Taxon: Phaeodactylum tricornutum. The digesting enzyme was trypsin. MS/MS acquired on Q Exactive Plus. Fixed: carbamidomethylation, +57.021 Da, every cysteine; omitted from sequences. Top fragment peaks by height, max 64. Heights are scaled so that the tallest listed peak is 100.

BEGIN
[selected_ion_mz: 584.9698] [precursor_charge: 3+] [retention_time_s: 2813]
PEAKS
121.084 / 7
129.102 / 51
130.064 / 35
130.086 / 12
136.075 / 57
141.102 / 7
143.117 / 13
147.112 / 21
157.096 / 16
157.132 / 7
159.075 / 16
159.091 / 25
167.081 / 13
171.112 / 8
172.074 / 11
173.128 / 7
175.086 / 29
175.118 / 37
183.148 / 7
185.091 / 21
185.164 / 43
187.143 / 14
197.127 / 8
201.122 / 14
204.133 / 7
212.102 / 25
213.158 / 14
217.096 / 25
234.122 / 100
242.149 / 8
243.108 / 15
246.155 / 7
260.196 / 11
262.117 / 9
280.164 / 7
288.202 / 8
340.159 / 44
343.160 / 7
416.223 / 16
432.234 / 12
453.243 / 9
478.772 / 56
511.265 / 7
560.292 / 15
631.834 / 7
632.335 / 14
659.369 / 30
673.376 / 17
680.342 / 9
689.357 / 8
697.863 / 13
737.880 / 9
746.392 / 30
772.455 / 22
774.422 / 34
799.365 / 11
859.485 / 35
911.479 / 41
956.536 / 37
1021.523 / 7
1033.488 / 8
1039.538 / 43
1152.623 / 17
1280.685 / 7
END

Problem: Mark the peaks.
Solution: y1 +R at 175.118, y2 +A at 246.155, y3 +W at 432.234, y4 +Q at 560.292, y5 +L at 673.376, y6 +T at 774.422, y7 +H at 911.479, y8 +Q at 1039.538, y9 +I at 1152.623, y10 +Q at 1280.685, y11^2+ +N at 697.863, y12^2+ +P at 746.392, b2 +NF at 262.117, y8-18 at 1021.523, y8-18^2+ at 511.265, y10-18^2+ at 631.834, y10-17^2+ at 632.335, y11-17^2+ at 689.357, y12-17^2+ at 737.880, a2 at 234.122, internal PNQ at 340.159, internal PNQI at 453.243, immonium W at 159.091

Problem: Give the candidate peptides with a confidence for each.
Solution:
#1 NFPNQIQHTLQWAR (prob. 0.99)
Probably mixed in: VLPSIGNEVLK, 2+, precursor 584.85. Ions: y1 at 147.112, b2 at 213.158, y2 at 260.196, y6 at 659.369, y7 at 772.455, y8 at 859.485, y9 at 956.536